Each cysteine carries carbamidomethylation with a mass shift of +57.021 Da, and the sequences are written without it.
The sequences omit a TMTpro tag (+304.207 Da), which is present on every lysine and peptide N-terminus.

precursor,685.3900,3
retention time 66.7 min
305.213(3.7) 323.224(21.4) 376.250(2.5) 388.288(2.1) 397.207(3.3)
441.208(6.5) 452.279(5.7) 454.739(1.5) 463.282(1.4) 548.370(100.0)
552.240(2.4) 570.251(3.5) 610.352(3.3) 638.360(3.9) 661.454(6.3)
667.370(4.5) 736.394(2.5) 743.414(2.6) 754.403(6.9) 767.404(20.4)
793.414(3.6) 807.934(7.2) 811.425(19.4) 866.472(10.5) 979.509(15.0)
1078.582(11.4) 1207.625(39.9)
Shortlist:
1. ASFGSGPAVEWIPK: firm
Modified residues: only the fixed ones
Molecular formula: C84[13C]14H150N18[15N]4O25
Calculated mass: 2053.1494 Da
Explained intensity: 72%
Cleavages seen: 11 of 13
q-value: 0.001
Protein match: A disintegrin and metalloproteinase with thrombospondin motifs 1 (ADAMTS1, Q9UHI8)
Species: Homo sapiens
Neutral mass: 2053.148 Da
Stretches of unproven order: P7-A8, P13-K14
Matched peaks: 305.213 is cleaved tag | 376.250 is b1 | 397.207 is int(PAVE) | 463.282 is b2 | 548.370 is y2 | 610.352 is b3 | 661.454 is y3 | 667.370 is b4 | 736.394 is b5-H2O | 754.403 is b5 | 793.414 is b6-H2O | 811.425 is b6 | 979.509 is b8 | 1078.582 is b9 | 1207.625 is b10

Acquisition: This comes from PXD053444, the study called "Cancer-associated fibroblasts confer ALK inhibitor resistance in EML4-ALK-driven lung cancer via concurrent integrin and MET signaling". Species of origin: Homo sapiens. Conditions of this sample: run type: fraction series; extract: whole proteome (no phospho-enrichment); tmt channels: vehicle (DMSO) or ALK inhibitor (AL1), monoculture or coculture with fibroblasts, 4 replicates each; fraction: 20. Digest: trypsin. Instrument used: Q Exactive.